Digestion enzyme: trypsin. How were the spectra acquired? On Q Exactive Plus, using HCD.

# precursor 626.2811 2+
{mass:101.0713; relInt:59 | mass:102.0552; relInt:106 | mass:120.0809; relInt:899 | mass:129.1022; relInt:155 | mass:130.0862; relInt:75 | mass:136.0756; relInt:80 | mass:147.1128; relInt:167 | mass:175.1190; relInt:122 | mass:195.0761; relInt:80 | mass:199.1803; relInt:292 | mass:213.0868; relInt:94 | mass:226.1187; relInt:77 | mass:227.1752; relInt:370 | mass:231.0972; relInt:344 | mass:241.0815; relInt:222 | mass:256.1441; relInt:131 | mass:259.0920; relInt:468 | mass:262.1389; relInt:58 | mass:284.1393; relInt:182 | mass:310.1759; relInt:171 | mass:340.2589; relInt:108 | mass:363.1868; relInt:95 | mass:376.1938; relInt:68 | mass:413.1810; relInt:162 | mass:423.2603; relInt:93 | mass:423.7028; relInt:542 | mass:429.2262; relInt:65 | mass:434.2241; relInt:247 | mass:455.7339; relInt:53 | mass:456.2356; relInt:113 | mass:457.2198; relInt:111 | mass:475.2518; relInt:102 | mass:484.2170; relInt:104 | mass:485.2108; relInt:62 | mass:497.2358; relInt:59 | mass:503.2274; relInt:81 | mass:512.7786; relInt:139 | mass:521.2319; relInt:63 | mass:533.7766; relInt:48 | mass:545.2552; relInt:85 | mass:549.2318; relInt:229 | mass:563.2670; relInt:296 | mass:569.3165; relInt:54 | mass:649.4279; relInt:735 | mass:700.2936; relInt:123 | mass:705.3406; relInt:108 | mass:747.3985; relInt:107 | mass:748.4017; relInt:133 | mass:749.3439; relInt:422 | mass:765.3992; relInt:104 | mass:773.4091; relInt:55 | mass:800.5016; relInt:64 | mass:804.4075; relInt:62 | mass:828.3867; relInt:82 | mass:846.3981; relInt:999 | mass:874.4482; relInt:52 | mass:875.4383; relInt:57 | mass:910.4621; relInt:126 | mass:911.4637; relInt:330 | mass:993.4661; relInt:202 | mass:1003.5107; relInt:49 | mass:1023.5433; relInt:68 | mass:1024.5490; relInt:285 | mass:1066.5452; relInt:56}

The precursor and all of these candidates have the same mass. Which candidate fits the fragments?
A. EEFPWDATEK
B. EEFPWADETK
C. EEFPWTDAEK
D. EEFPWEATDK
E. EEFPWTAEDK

(D)
A count of matched b and y ions gives 8 for A, 8 for B, 8 for C, 11 for D and 9 for E.

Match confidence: 99%
Ions assigned:
a1 102.0552
immonium F 120.0809
y1-18 129.1022
y1-17 130.0862
y1 147.1128
a2 231.0972
b2-18 241.0815
int. PW-28 256.1441
b2 259.0920
y2 262.1389
int. PW 284.1393
y3 363.1868
int. PWE 413.1810
y7^2 423.7028
y4 434.2241
int. PWEA 484.2170
y8^2 497.2358
y5-18 545.2552
y5 563.2670
int. PWEATD 700.2936
y6 749.3439
y7-18 828.3867
y7 846.3981
y8 993.4661